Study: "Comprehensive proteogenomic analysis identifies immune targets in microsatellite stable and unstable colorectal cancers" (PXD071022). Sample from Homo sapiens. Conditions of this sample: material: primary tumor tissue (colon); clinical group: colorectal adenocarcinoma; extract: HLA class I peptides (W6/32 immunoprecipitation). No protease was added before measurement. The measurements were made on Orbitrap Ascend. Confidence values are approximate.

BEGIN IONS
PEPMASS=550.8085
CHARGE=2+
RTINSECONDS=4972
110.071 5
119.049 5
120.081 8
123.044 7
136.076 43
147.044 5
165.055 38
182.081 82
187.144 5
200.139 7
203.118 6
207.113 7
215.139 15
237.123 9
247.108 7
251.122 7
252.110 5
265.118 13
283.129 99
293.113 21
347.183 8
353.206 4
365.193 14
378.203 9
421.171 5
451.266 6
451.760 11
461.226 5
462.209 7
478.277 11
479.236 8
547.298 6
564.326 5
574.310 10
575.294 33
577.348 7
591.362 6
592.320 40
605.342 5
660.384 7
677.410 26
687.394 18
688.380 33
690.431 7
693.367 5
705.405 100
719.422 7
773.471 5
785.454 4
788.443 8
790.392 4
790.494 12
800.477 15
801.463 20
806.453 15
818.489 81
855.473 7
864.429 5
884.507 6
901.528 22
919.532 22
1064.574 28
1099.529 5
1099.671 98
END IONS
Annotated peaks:
182.081,y1 +Y
283.129,y2 +T
365.193,b3 +QVH
479.236,b4 +N
592.320,b5 +L
705.405,b6 +L
353.206,b6²⁺
818.489,b7 +L
919.532,b8 +T
265.118,y2-H2O
378.203,y3-H2O
855.473,y7-H2O
347.183,b3-H2O
461.226,b4-H2O
462.209,b4-NH3
574.310,b5-H2O
575.294,b5-NH3
687.394,b6-H2O
688.380,b6-NH3
800.477,b7-H2O
801.463,b7-NH3
901.528,b8-H2O
451.266,b8-H2O²⁺
451.760,b8-NH3²⁺
200.139,a2
564.326,a5
677.410,a6
790.494,a7
187.144,internal LT-CO
215.139,internal LT
252.110,internal HN
478.277,internal HNLL
110.071,imm. H
136.076,imm. Y
Sequence: QVHNLLLTY
Assignment confidence: secure, 99%
Modified residues: none | Monoisotopic mass: 1099.6026 Da | Precursor error: -0.1 ppm | Intensity explained: 69% | Bond coverage: 6 of 8 | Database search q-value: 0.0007 | Protein's organism: Homo sapiens | Observed mass: 1099.602 Da